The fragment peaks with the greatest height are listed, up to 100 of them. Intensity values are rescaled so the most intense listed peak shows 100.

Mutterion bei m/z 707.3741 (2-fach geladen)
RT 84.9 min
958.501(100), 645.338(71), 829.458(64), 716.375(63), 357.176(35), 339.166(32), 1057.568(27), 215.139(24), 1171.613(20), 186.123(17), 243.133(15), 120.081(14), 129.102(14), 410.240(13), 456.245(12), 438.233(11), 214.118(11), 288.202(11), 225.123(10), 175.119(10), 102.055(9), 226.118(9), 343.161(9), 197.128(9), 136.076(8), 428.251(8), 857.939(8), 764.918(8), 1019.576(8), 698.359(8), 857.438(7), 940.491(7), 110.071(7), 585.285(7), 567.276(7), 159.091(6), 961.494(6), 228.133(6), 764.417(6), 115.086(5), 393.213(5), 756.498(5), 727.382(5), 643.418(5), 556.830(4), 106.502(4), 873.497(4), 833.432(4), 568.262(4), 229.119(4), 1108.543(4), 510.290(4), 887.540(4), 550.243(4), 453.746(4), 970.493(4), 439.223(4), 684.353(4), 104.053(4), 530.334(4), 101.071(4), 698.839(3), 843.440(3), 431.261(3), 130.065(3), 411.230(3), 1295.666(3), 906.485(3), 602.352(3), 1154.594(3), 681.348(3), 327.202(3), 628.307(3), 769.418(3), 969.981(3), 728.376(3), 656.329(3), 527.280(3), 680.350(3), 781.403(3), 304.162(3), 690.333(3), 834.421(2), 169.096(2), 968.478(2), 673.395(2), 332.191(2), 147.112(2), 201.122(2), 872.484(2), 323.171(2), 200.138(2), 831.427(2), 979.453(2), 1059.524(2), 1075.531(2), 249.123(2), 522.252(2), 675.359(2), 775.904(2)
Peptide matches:
1. ELNVELAPMEIR: 0.99
Molecular formula: C61H104N16O20S | Monoisotopic mass: 1412.7334 Da | Precursor error: +0.2 ppm | Bonds covered: 8 of 11 | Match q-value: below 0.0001 | Measured neutral mass: 1412.734 Da | Order not shown by the fragments: E1-L2, P8-E10
Fragment assignments:
a1: 102.055
M immonium: 104.053
int(AP): 169.096
y1: 175.119
int(NV-CO): 186.123
int(LN-CO): 200.138
int(VE-CO): 201.122
int(NV): 214.118
a2: 215.139
b2-H2O: 225.123
int(LN): 228.133
int(VE): 229.119
b2: 243.133
y2: 288.202
int(LNV): 327.202
b3-H2O: 339.166
int(NVE): 343.161
b3: 357.176
a4: 428.251
b4-H2O: 438.233
b4: 456.245
b5-H2O: 567.276
b5-NH3: 568.262
b5: 585.285
y5-NH3: 628.307
y5: 645.338
b6-NH3: 681.348
y6: 716.375
y7: 829.458
y8-H2O: 940.491
y8: 958.501
y9: 1057.568
y10-NH3: 1154.594
y10: 1171.613
Probable co-eluting peptide: TLNRNGLHLPSYSPYPQMIIVVQGK/4 at m/z 707.13, with y1 147.112, y3 332.191, y4 431.261, y7 756.498, y8 887.540, b8 906.485, b9 1019.576

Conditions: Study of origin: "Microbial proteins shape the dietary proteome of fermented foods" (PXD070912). Proteins were proteolysed with trypsin. The fragmentation method was HCD, and the measurements were made on Orbitrap Exploris 480.